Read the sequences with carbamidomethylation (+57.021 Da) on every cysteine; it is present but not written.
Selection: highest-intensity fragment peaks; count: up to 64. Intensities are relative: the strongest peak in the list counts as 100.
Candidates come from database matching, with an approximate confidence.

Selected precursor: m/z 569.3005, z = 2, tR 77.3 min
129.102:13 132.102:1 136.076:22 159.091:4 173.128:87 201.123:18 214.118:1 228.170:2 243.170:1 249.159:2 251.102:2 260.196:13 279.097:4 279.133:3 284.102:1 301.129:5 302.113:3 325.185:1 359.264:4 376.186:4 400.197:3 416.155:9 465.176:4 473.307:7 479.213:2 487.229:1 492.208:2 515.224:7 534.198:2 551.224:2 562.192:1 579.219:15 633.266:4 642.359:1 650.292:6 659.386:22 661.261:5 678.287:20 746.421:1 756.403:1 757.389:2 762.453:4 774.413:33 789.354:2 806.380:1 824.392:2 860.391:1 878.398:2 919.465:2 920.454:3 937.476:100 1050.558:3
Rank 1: SLYDWNVKL
Confidence: high, 99%
Formula: C54H80N12O15
Calculated monoisotopic mass: 1136.5866 Da
Bond coverage: 8 of 8
Protein: Ubiquitin-conjugating enzyme E2 Q1 (UBE2Q1, Q7Z7E8)
What each peak is: {"132.102": "y1", "136.076": "immonium Y", "159.091": "immonium W", "173.128": "a2", "201.123": "b2", "214.118": "NV internal", "228.170": "VK internal", "243.170": "y2-17", "251.102": "YD-28 internal", "260.196": "y2", "279.097": "YD internal", "301.129": "WN internal", "302.113": "DW internal", "359.264": "y3", "400.197": "WNV internal", "416.155": "DWN internal", "465.176": "YDW internal", "473.307": "y4", "479.213": "b4", "515.224": "DWNV internal", "579.219": "YDWN internal", "642.359": "y5-17", "659.386": "y5", "756.403": "y6-18", "757.389": "y6-17", "774.413": "y6", "860.391": "b7-18", "878.398": "b7", "919.465": "y7-18", "920.454": "y7-17", "937.476": "y7", "1050.558": "y8"}

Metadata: Experimental condition: organism: Homo sapiens infected with Mycobacterium bovis BCG; strain: THP-1; material: macrophage-like cells (PMA-differentiated); treatment: infection with BCG-GFP; extract: HLA class I-bound peptides (W6/32 immunoprecipitation); fraction: pooled even HPLC fractions. Protease: none. Spectra were acquired on Orbitrap Fusion Lumos.